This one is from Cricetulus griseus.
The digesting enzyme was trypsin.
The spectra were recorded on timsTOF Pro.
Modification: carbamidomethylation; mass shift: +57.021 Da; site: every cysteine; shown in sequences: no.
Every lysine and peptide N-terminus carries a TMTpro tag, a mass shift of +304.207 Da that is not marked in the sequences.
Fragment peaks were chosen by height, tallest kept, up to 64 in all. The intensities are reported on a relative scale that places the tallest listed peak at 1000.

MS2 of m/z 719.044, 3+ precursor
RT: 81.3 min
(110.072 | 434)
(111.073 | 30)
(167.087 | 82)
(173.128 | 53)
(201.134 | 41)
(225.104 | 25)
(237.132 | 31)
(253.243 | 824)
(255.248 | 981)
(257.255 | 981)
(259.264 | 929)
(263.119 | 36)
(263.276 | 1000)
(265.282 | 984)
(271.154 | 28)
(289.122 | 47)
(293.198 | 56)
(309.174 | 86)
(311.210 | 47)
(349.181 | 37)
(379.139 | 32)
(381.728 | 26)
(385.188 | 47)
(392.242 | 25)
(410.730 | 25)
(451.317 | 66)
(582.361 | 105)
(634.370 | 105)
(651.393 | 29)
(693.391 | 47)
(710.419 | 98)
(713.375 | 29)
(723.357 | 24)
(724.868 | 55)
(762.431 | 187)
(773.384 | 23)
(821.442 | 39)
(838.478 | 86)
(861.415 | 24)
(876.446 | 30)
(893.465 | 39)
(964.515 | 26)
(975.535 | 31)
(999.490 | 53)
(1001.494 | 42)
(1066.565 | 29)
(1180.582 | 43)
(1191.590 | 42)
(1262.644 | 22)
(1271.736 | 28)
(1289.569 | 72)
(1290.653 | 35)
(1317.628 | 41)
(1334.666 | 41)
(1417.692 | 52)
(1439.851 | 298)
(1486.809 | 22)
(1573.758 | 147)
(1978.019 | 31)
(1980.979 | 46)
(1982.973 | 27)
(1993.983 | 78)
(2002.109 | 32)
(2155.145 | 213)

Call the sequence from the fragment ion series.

The precursor appears at m/z 719.044 with charge 3+; its neutral mass is 2154.110 Da.

y ladder, starting at 19.018 for water plus a proton, read from the C-terminus:
y1 451.317: +432.299 = K(+304.21)
y2 582.361: +131.044 = M
y3 710.419: +128.058 = Q
y4 838.478: +128.059 = Q
y5 975.535: +137.057 = H
y7 1191.590: +216.055 = a gap consistent with D + T, or E + S
y8 1262.644: +71.054 = A
Last y ion to whole peptide (MH+): 892.47 = residues not identified by this step

b series | from N-terminus | start H+ (1.007):
b1 392.242: +391.235 = S with the terminal +304.21
b3 634.370: +242.128 = a gap consistent with E + L/I
b4 762.431: +128.061 = Q
b5 893.465: +131.034 = M
b6 964.515: +71.050 = A
b8 1180.582: +216.067 = a gap consistent with D + T, or E + S
b9 1317.628: +137.046 = H
b11 1573.758: +256.130 = maybe Q + Q
Subtract the last b ion from the whole peptide (MH+, less water): 563.35 = a gap consistent with K(+304.21) + M

Reading, N- to C-terminus: S[242.128]QMA[216.067]HQQMK (unresolved stretches are given as masses).

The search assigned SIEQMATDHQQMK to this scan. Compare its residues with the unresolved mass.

242.128 Da is IE, whose residues add up to 242.127.
216.067 Da is TD, whose residues add up to 216.075.
Total: 2154.106 Da calculated, 2154.110 Da from the precursor.

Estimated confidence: confident
Peaks accounted for:
y1: 451.32
y2: 582.36
y3: 710.42
y4: 838.48
y5: 975.54
y7: 1191.59
y8: 1262.64
b1: 392.24
b3: 634.37
b4: 762.43
b5: 893.47
b6: 964.52
b8: 1180.58
b9: 1317.63
b10^2+: 723.36
b11: 1573.76
y3-NH3: 693.39
y4-NH3: 821.44
b5-NH3: 876.45
p-NH3^3+: 713.38
imm H: 110.07